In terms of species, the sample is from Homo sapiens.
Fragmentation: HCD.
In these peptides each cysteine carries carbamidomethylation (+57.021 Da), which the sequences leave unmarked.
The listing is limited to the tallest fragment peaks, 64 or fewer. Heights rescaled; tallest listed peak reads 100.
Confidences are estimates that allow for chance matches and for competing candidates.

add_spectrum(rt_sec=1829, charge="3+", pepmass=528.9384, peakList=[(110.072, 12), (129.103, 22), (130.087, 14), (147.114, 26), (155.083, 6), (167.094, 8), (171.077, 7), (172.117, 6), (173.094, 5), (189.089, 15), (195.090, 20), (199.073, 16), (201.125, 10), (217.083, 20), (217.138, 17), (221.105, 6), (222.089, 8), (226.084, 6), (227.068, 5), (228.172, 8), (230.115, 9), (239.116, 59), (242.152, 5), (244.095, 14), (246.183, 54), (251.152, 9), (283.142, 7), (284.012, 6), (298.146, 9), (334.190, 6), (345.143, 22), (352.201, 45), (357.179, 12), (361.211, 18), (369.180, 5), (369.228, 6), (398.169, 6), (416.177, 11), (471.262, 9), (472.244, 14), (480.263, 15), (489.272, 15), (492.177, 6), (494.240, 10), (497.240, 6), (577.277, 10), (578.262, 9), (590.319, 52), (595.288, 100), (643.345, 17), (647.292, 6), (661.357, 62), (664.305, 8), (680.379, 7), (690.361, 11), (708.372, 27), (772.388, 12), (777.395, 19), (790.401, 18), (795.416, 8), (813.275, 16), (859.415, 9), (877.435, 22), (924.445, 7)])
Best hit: THLQDLSEATQDVK
Est. probability: 99%
Alternative assignments: none
Calculated monoisotopic mass: 1583.7791 Da
Error: +9.0 ppm
Backbone bonds with an ion: 12 of 13
Protein match: Pleckstrin homology domain-containing family S member 1 (PLEKHS1, Q5SXH7)
Residues: 191-204
Order taken from the database: T1-H2
Peak annotations:
| m/z | ion |
|---|---|
| 147.114 | y1+ |
| 246.183 | y2+ |
| 361.211 | y3+ |
| 489.272 | y4+ |
| 590.319 | y5+ |
| 661.357 | y6+ |
| 790.401 | y7+ |
| 877.435 | y8+ |
| 239.116 | b2+ |
| 352.201 | b3+ |
| 480.263 | b4+ |
| 595.288 | b5+ |
| 298.146 | b5++ |
| 708.372 | b6+ |
| 924.445 | b8+ |
| 129.103 | y1-H2O+ |
| 130.087 | y1-NH3+ |
| 228.172 | y2-H2O+ |
| 471.262 | y4-H2O+ |
| 472.244 | y4-NH3+ |
| 643.345 | y6-H2O+ |
| 772.388 | y7-H2O+ |
| 859.415 | y8-H2O+ |
| 221.105 | b2-H2O+ |
| 334.190 | b3-H2O+ |
| 577.277 | b5-H2O+ |
| 578.262 | b5-NH3+ |
| 690.361 | b6-H2O+ |
| 777.395 | b7-H2O+ |
| 680.379 | a6+ |
| 155.083 | internal AT-H2O |
| 173.094 | internal AT |
| 189.089 | internal SE-CO |
| 199.073 | internal SE-H2O |
| 201.125 | internal LS |
| 217.083 | internal SE |
| 230.115 | internal TQ |
| 242.152 | internal LQ |
| 244.095 | internal QD |
| 251.152 | internal HL |
| 345.143 | internal TQD |
| 357.179 | internal LQD |
| 494.240 | internal HLQD |
| 110.072 | immonium H |